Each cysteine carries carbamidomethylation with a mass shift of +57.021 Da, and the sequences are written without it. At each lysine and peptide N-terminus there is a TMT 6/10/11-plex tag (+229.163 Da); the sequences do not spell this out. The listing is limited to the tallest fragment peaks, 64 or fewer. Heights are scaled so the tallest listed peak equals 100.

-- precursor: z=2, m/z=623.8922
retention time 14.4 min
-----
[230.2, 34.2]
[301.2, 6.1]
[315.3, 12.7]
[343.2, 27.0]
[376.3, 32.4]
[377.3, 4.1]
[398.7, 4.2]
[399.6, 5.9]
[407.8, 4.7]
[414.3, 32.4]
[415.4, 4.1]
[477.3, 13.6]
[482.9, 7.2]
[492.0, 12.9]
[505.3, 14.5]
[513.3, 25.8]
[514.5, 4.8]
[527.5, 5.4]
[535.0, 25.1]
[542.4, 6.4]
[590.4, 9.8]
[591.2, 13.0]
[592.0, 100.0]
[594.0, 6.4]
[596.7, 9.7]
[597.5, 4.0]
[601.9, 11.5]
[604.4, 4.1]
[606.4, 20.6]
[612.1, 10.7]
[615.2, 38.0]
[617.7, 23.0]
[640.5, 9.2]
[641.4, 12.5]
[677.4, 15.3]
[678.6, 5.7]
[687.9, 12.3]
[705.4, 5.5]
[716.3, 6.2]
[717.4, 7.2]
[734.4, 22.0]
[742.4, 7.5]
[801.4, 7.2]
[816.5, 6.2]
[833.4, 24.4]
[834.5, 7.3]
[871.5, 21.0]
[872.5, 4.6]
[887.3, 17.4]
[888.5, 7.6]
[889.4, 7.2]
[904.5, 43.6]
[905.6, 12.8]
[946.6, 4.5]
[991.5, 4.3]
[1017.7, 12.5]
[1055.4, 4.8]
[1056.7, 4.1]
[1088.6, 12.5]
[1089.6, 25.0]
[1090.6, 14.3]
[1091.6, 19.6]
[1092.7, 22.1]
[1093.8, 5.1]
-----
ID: IAVQTEK, 0.99
Mass error: +0.0 ppm; Species: Homo sapiens; Observed mass: 1245.770 Da; Order not fixed by the main ion series: none
Peak identities:
y(1) 376.3
y(2) 505.3
y(3) 606.4
y(4) 734.4
y(5) 833.4
y(6) 904.5
b(1) 343.2
b(2) 414.3
b(3) 513.3
b(4) 641.4
b(5) 742.4
b(6) 871.5
y(4)-H2O 716.3
y(4)-NH3 717.4
y(5)-NH3 816.5
a(1) 315.3
p-H2O 2+ 615.2
y(1) isotope 377.3
b(2) isotope 415.4
b(3) isotope 514.5
y(5) isotope 834.5
b(6) isotope 872.5
y(6) isotope 905.6

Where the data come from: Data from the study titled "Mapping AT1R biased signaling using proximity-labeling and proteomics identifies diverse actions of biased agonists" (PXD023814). Sampled organism(s): Homo sapiens. Sample conditions: material: cells (streptavidin-enriched proximity-labeled proteins); genotype: doxycycline-inducible AT1R-APEX overexpression; extract: biotin-streptavidin enrichment; method: TMT multiplexed labeling, Orbitrap. The digestion used trypsin. The peptide ions were fragmented by CID. Fragment masses are of low resolution, good to about 0.5 m/z.